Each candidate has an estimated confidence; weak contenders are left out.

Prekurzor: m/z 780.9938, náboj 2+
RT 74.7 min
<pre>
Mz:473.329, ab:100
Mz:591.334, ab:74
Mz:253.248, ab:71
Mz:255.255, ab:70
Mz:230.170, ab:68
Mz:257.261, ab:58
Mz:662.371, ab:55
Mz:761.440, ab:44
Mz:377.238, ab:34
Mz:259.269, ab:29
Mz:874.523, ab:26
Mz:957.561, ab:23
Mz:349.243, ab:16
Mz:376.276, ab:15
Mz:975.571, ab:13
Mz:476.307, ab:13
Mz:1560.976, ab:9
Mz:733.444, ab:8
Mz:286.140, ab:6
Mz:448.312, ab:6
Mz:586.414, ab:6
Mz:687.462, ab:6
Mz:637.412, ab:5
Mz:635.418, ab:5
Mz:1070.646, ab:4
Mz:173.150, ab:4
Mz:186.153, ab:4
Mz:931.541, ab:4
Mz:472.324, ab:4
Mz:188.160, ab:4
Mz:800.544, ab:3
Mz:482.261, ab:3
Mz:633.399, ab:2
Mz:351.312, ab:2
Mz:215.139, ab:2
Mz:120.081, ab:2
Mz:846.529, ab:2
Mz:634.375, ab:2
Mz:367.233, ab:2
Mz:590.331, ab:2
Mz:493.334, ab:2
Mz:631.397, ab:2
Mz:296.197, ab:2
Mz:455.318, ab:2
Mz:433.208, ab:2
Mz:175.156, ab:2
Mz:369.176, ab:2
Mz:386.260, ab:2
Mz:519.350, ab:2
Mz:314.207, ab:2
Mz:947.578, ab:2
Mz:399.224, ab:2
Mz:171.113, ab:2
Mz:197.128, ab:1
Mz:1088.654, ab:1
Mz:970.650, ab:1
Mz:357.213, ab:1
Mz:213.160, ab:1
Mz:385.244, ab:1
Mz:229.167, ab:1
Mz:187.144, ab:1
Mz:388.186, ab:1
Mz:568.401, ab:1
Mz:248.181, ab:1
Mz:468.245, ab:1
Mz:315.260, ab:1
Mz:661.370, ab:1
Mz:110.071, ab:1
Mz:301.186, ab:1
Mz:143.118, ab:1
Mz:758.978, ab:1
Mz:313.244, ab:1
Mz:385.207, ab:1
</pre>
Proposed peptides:
1) [TMT6plex]-FVDAVLTIPK[TMT6plex] (99%)
Modified residues: a TMT 6/10/11-plex tag on the N-terminus and a TMT 6/10/11-plex tag on K10; Elemental formula: C69[13C]8H127N13[15N]2O18; Calculated mass: 1559.9693 Da; Precursor mass error: +2.4 ppm; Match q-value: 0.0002; Protein match: Probable UDP-arabinopyranose mutase 1 (UPTG, O04300); Measured neutral mass: 1559.973 Da; Order taken from the database: none
Marked peaks: 120.081 = immonium F; 143.118 = internal-AV-CO; 171.113 = internal-AV; 187.144 = internal-LT-CO; 197.128 = internal-LT-H2O; 213.160 = internal-VL; 215.139 = internal-LT; 230.170 = tag ion; 286.140 = internal-VDA; 296.197 = internal-VLT-H2O; 314.207 = internal-VLT; 349.243 = a1+; 376.276 = y1+; 377.238 = b1+; 385.207 = internal-VDAV; 385.244 = internal-AVLT; 399.224 = internal-DAVL; 448.312 = a2+; 455.318 = y2-H2O+; 473.329 = y2+; 476.307 = b2+; 568.401 = y3-H2O+; 586.414 = y3+; 591.334 = b3+; 634.375 = a4+; 662.371 = b4+; 687.462 = y4+; 733.444 = a5+; 761.440 = b5+; 800.544 = y5+; 846.529 = a6+; 874.523 = b6+; 947.578 = a7+; 957.561 = b7-H2O+; 970.650 = y7+; 975.571 = b7+; 1070.646 = b8-H2O+; 1088.654 = b8+; 1560.976 = prec+

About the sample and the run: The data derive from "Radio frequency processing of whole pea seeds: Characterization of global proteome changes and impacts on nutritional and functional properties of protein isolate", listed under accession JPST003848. In terms of species, the sample is from Lathyrus oleraceus subsp. oleraceus. Sample conditions: material: seed protein isolate. The peptides result from digestion with trypsin. The experiment used Q Exactive as its mass spectrometer.